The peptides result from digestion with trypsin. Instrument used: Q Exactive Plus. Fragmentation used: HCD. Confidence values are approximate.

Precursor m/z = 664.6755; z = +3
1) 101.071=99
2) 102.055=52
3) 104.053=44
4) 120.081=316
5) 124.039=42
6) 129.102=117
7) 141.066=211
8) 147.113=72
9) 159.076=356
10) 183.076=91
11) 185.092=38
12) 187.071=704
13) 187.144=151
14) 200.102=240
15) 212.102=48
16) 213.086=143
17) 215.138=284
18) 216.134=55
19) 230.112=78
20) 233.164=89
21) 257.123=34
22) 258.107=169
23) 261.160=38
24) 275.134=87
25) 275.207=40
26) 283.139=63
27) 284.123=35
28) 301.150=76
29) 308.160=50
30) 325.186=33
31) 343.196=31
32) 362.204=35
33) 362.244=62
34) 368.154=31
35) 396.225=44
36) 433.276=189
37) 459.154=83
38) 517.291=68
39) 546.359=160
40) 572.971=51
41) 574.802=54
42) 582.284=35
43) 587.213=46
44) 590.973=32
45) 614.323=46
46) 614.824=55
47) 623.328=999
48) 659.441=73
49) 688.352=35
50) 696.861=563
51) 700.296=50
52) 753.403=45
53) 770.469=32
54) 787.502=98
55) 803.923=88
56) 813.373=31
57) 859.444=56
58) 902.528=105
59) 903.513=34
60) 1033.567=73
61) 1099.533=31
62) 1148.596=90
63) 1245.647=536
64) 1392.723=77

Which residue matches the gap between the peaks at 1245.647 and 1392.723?
The difference is 147.076, which corresponds to phenylalanine (F), residue mass 147.068.

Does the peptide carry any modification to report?
Negative.

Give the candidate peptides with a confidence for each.
GEAQTLFPDMDQLIASKK [very high, 99%]

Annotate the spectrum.
147.113 → y1
275.207 → y2
433.276 → y4
546.359 → y5
659.441 → y6
787.502 → y7
902.528 → y8
1033.567 → y9
517.291 → y9^2
1148.596 → y10
574.802 → y10^2
1245.647 → y11
623.328 → y11^2
1392.723 → y12
696.861 → y12^2
753.403 → y13^2
803.923 → y14^2
187.071 → b2
258.107 → b3
129.102 → y1-H2O
770.469 → y7-NH3
614.323 → y11-H2O^2
688.352 → y12-NH3^2
859.444 → y15-NH3^2
368.154 → b4-H2O
582.284 → b6-H2O
159.076 → a2
230.112 → a3
185.092 → PD-CO internal
187.144 → TL-CO internal
200.102 → AQ internal
213.086 → PD internal
215.138 → TL internal
216.134 → SK internal
233.164 → LF-CO internal
261.160 → LF internal
283.139 → AQT-H2O internal
301.150 → AQT internal
325.186 → QTL-H2O internal
343.196 → QTL internal
362.204 → TLF internal
459.154 → PDMD internal
587.213 → PDMDQ internal
700.296 → PDMDQL internal
101.071 → imm. Q
102.055 → imm. E
104.053 → imm. M
120.081 → imm. F
614.824 → y11-H2O^2 13C

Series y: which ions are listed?
y1, y2, y4, y5, y6, y7, y8, y9, y10, y11, y12, y13 and y14.

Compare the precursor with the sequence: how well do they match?
By calculation the m/z is 664.6751, which means an error of +0.6 ppm.

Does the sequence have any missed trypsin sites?
Missed cleavages: 1; C-terminal to K17.

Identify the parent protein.
Uncharacterized protein (AXG93_2294s1090, A0A176WFB3), residues 157 to 174.